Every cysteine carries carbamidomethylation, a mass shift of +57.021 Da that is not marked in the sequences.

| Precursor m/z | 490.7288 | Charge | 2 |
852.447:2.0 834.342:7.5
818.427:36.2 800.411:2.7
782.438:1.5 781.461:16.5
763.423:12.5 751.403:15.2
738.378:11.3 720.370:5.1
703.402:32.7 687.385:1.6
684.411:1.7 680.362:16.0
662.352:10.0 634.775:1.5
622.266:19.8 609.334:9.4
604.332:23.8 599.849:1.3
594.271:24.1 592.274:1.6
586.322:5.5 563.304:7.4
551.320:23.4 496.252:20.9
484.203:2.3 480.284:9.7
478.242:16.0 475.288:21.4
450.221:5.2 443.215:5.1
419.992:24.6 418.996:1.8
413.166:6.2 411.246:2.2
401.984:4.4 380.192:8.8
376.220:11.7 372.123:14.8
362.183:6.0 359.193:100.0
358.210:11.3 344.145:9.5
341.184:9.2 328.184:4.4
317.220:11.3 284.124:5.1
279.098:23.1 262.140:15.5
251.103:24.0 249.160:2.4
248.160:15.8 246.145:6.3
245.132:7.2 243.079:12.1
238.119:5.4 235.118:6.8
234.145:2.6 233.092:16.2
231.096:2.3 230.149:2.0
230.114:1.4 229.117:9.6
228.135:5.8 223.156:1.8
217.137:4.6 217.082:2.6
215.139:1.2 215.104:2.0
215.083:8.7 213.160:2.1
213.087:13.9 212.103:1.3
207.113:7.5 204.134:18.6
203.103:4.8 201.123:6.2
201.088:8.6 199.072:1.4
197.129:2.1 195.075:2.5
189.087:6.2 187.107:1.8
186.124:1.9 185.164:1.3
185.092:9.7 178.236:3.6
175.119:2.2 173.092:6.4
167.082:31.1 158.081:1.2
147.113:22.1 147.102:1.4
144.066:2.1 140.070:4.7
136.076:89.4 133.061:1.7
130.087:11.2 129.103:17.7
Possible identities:
1. (-17.03)-QMELHPDK	0.99
PTMs: cyclisation to pyroglutamate on the N-terminus; Molecular formula: C42H65N11O14S; Error: -0.3 ppm; Intensity explained: 32%; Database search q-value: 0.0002; Observed mass: 979.443 Da; Order not shown by the fragments: Q1-M2
Identified fragments:
mz,ion
147.113,y1
262.140,y2
359.193,y3
496.252,y4
609.334,y5
738.378,y6
243.079,b2
372.123,b3
622.266,b5
834.342,b7
129.103,y1-18
130.087,y1-17
341.184,y3-18
478.242,y4-18
720.370,y6-18
215.083,a2
594.271,a5
362.183,int ELH-18
380.192,int ELH

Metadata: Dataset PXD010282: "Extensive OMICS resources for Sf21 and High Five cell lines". The study's record names Spodoptera frugiperda and Trichoplusia ni. Recorded for this sample: strain: High Five; material: cells; extract: tryptic peptides, high pH reversed-phase prefractionated; method: MaxQuant Andromeda peak list, HCD FTMS. The proteins were cleaved with trypsin. Peaks come from MaxQuant's processed lists, in which most multiply charged fragments are given as 1+.